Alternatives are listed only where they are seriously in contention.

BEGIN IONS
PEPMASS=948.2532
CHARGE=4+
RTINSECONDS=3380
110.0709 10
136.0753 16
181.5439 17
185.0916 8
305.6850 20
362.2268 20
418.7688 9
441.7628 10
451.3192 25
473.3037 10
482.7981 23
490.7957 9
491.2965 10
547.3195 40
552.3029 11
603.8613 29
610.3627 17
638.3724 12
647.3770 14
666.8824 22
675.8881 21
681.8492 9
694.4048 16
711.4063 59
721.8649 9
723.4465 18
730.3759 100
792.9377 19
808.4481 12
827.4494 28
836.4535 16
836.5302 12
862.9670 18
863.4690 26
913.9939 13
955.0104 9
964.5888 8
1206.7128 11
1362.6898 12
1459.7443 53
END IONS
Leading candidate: (tmtpro)-PAHILQEISGAYSATTTITAPPSGGQQNGGEK(tmtpro)
Match confidence: 99%
Monoisotopic mass: 3788.9830 Da | Error: +0.2 ppm | Explained intensity: 90% | Taxon: Mus musculus
Ion assignments:
* 110.0709 = immonium H
* 136.0753 = immonium Y
* 185.0916 = int. PS
* 305.6850 = b3++
* 362.2268 = b4++
* 418.7688 = b5++
* 451.3192 = y1
* 473.3037 = b2
* 482.7981 = b6++
* 547.3195 = b7++
* 603.8613 = b8++
* 610.3627 = b3
* 638.3724 = b9-H2O++
* 647.3770 = b9++
* 666.8824 = b10-H2O++
* 675.8881 = b10++
* 681.8492 = y11++
* 694.4048 = y4
* 711.4063 = b11++
* 721.8649 = y12-NH3++
* 723.4465 = b4
* 730.3759 = y12++
* 792.9377 = b12++
* 808.4481 = y5
* 827.4494 = b13-H2O++
* 836.4535 = b13++
* 836.5302 = b5
* 862.9670 = b14-H2O++
* 863.4690 = b14-H2O++ iso1
* 964.5888 = b6
* 1206.7128 = b8
* 1362.6898 = y11
* 1459.7443 = y12

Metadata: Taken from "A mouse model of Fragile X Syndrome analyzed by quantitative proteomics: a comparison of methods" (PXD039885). Derived from Mus musculus. The sample: material: cerebellum; tmt mix: wild type and Fmr1 knockout. Proteolytic enzyme: trypsin. Run on Orbitrap Eclipse, fragmented with HCD.